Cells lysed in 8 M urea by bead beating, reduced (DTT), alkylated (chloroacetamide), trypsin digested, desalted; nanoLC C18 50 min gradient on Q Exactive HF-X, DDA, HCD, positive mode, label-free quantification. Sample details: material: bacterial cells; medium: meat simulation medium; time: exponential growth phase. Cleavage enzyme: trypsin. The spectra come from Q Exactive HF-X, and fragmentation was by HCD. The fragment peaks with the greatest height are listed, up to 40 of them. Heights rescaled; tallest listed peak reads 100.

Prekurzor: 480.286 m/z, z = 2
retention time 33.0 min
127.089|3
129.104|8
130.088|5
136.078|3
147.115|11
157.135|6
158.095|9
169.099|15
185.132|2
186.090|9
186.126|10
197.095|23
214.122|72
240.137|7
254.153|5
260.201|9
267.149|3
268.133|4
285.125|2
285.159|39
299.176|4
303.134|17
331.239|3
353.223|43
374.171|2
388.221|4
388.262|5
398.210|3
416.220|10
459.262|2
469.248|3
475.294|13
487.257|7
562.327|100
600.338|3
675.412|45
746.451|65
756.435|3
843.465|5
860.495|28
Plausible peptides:
1. VNAISSGAIK (prob. 99%)
Monoisotopic mass: 958.5447 Da; Explained intensity: 81%; Cleavages seen: 9 of 9; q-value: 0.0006; Protein: Enoyl-[acyl-carrier-protein] reductase [NADH] (fabI, A0AAW9JY40)
Interpreted peaks:
129.10 → y1-H2O
130.09 → y1-NH3
147.12 → y1
157.14 → internal AI-CO
158.10 → internal NA-CO
185.13 → internal AI
186.09 → internal NA
186.13 → a2
197.10 → b2-NH3
214.12 → b2
260.20 → y2
267.15 → b3-H2O
268.13 → b3-NH3
285.16 → b3
299.18 → internal NAI
303.13 → internal SSGA
331.24 → y3
388.26 → y4
475.29 → y5
562.33 → y6
675.41 → y7
746.45 → y8
843.47 → y9-NH3
860.50 → y9